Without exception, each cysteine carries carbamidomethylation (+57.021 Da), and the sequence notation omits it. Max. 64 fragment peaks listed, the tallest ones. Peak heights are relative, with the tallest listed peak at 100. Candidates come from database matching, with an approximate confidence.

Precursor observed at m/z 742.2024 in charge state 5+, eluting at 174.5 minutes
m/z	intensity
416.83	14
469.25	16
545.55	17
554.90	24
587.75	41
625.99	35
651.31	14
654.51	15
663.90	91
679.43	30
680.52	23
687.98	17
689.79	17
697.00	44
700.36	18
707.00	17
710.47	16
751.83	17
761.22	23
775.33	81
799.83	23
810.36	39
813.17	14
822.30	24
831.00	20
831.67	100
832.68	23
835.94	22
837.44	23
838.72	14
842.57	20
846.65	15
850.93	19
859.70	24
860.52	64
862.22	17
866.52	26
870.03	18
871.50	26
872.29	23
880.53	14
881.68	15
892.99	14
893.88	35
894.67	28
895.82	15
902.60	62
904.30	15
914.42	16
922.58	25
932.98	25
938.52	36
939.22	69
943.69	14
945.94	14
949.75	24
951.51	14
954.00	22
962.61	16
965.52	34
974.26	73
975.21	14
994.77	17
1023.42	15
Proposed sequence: HVGDLGNVTADKNGVAIVDIVDPLISLSGEYSIIGR
Assignment confidence: 90%
Mods: none | Elemental formula: C163H268N44O54 | Calculated mass: 3705.9578 Da | Precursor error: +4.8 ppm | Matched intensity: 29% | Order not fixed by the main ion series: H1-G14, V15-I17, D22-G29, E30-R36
What each peak is: 587.75: b18³⁺, 663.90: b20³⁺, 689.79: b14²⁺, 697.00: b21³⁺, 775.33: b16²⁺ or b8-NH3, 831.67: b17²⁺, 837.44: y7, 938.52: b19²⁺, 974.26: y18²⁺

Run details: The sample was taken from Bos taurus. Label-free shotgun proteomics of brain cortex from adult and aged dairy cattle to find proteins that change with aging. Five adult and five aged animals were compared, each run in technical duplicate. Conditions of this sample: material: brain cortex; health: healthy; treatment: aged (16-24 years). Protease for the digest: trypsin. Instrument: LTQ Orbitrap, CID. Fragment tolerance: 0.5 m/z.